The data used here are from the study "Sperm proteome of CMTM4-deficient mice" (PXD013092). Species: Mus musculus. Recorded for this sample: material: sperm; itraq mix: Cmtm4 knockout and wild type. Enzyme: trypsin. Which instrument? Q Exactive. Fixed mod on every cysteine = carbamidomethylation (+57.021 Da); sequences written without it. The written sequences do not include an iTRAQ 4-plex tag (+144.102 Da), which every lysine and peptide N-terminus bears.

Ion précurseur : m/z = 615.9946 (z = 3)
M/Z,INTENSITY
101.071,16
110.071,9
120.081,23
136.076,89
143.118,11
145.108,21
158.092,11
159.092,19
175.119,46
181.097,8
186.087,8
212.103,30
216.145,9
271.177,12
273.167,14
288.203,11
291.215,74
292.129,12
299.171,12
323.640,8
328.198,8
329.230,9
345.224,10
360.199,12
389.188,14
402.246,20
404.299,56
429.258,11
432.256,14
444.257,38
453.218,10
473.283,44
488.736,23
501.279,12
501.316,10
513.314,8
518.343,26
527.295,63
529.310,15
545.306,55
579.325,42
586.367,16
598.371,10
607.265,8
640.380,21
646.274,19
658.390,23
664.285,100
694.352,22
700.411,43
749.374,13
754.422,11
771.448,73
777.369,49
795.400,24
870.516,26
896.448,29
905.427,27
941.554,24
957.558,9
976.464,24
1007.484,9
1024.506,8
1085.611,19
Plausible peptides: {"QCSSGLQAVANIAGGIR": "98%"}
PTMs: only the fixed ones | Monoisotopic mass: 1844.9649 Da | Intensity explained: 43% | Precursor neutral mass: 1844.962 Da | Order taken from the database: C2-S4
Interpreted peaks:
101.071 → imm. Q
145.108 → intact tag
158.092 → y1-NH3
175.119 → y1
186.087 → AGG internal
271.177 → y2-NH3
273.167 → b1
288.203 → y2
299.171 → GLQ internal
328.198 → y3-NH3
345.224 → y3
402.246 → y4
473.283 → y5
586.367 → y6
607.265 → b4
646.274 → b5-H2O
664.285 → b5
700.411 → y7
749.374 → a6
754.422 → y8-NH3
771.448 → y8
777.369 → b6
870.516 → y9
905.427 → b7
941.554 → y10
976.464 → b8